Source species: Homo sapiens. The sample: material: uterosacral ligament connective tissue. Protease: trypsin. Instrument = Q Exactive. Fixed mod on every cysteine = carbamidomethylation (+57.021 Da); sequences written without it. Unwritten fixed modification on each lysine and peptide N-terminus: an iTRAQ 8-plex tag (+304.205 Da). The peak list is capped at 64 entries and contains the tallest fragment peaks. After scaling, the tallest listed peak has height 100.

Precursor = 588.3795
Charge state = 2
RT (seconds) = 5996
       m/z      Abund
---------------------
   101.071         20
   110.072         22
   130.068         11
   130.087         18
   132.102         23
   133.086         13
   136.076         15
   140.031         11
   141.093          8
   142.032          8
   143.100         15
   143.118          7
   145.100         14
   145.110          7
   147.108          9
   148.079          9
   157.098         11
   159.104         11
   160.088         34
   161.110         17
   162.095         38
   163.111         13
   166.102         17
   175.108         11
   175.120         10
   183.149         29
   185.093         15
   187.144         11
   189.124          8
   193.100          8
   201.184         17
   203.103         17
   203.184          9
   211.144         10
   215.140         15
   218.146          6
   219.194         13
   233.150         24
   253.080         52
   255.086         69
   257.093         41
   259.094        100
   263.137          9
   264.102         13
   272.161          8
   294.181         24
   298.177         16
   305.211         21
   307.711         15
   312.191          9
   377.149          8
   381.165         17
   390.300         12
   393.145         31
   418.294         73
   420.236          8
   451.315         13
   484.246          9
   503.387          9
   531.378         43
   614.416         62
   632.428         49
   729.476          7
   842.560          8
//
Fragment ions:
| m/z | ion |
|---|---|
| 132.102 | y1 +L |
| 233.150 | y2 +T |
| 418.294 | b1 +L |
| 531.378 | b2 +L |
| 632.428 | b3 +T |
| 729.476 | b4 +P |
| 842.560 | b5 +I |
| 215.140 | y2-H2O |
| 614.416 | b3-H2O |
| 390.300 | a1 |
| 503.387 | a2 |
| 294.181 | int LTP-H2O |
| 312.191 | int LTP |
| 305.211 | tag ion |
Peptide: LLTPITTL, 0.99
Intensity explained: 30% | Cleavages seen: 7 of 7 | From protein: Collagen alpha-3(VI) chain (COL6A3, P12111) | Location: 1404-1411 | Species: Homo sapiens | Neutral mass: 1174.744 Da | Residues whose order the peaks leave open: none